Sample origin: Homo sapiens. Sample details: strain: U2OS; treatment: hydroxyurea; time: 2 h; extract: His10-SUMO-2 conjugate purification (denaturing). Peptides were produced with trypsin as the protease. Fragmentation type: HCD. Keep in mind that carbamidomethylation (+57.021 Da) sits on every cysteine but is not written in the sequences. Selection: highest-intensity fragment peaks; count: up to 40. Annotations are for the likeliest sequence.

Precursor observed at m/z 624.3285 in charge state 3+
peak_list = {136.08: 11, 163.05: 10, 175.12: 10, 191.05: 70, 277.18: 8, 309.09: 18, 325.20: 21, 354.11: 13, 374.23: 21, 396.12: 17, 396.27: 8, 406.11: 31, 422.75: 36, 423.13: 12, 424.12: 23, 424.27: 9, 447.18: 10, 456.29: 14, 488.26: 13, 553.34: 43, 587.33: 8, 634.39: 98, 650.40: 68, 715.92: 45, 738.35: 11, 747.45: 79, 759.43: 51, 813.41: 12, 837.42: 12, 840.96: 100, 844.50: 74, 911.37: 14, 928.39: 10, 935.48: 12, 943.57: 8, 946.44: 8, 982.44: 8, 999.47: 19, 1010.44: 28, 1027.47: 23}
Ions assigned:
- y15(2+), 840.96
- y12(2+), 634.39
- y7, 747.45
- y8, 844.50
- b1, 191.05
- y6, 650.40
- y14(2+), 759.43
- y13(2+), 715.92
- y5, 553.34
- y8(2+), 422.75
- b8-NH3, 1010.44
- b8, 1027.47
- y7(2+), 374.23
- internal PAR, 325.20
- a8, 999.47
- y4, 456.29
- b7-NH3, 911.37
- internal YPAR, 488.26
- b2, 354.11
- b14(2+), 813.41
- b3-H2O, 423.13
- immonium Y, 136.08
- b7, 928.39
- y1, 175.12
- a1, 163.05
- internal PARV, 424.27
- y9, 943.57
- y5(2+), 277.18
Plausible peptides:
* (carb)-M(ox)YSYPARVPPPPPIAR, 99%
Modifications: carbamylation on the N-terminus and oxidation on M1; Molecular formula: C86H131N23O22S; Mass error: +4.1 ppm; Bond coverage: 12 of 15; Protein: Heterogeneous nuclear ribonucleoproteins C1/C2 (HNRNPC, P07910); Location: 136-151; Taxon: Homo sapiens